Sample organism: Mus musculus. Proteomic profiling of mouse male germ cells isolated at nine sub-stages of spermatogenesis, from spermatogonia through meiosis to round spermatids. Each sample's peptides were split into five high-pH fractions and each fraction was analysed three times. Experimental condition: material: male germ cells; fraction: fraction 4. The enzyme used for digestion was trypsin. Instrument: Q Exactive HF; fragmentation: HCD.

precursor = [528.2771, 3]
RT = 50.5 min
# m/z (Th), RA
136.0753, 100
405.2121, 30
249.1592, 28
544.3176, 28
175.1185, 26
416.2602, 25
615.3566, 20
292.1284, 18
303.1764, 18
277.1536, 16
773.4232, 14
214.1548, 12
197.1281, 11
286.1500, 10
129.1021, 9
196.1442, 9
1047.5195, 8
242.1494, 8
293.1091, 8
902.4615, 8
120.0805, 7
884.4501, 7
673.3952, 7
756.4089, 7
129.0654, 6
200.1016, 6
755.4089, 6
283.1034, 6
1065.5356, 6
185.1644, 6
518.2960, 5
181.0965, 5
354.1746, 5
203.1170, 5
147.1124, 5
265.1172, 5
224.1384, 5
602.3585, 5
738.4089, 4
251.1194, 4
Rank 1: IYQIYEGTAQIQR
How sure: 99%
PTMs: none | Mass error: -3.6 ppm | Protein match: Medium-chain specific acyl-CoA dehydrogenase, mitochondrial (Acadm, P45952) | Protein positions: 396-408 | Neutral mass: 1581.809 Da
Fragment assignments:
* 136.0753 = immonium Y
* 175.1185 = y1
* 200.1016 = internal-AQ
* 214.1548 = internal-QI-CO
* 242.1494 = internal-QI
* 249.1592 = a2
* 277.1536 = b2
* 286.1500 = y2-NH3
* 292.1284 = internal-YQ
* 303.1764 = y2
* 405.2121 = b3
* 416.2602 = y3
* 518.2960 = b4
* 544.3176 = y4
* 615.3566 = y5
* 755.4089 = y7-H2O
* 773.4232 = y7
* 884.4501 = y8-H2O
* 902.4615 = y8
* 1047.5195 = y9-H2O
* 1065.5356 = y9